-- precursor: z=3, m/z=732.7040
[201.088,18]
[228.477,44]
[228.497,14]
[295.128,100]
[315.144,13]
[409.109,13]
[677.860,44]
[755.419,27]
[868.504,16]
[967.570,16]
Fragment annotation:
ion	m/z
AE internal	201.088
y2	295.128
QW internal	315.144
b12++	677.860
b6	755.419
b7	868.504
b8	967.570
Possible identities: {"KIAQWQLVDSNAEALSFFE": 0.90}
Matched intensity: 77% | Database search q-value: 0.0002 | Protein's organism: Caulobacter vibrioides | Observed mass: 2195.090 Da | Cleavage: one end was not made by the enzyme | Residues the ladder does not order: K1-Q6, D9-A12, E13-F17, F18-E19

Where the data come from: The sample analysed here came from Caulobacter vibrioides. Recorded for this sample: strain: NA1000 derivative; material: cells; extract: anti-FLAG co-immunoprecipitation after formaldehyde crosslinking. Digestion of the proteins employed trypsin. Peptides were fragmented with HCD and the spectra were recorded on Q Exactive Plus.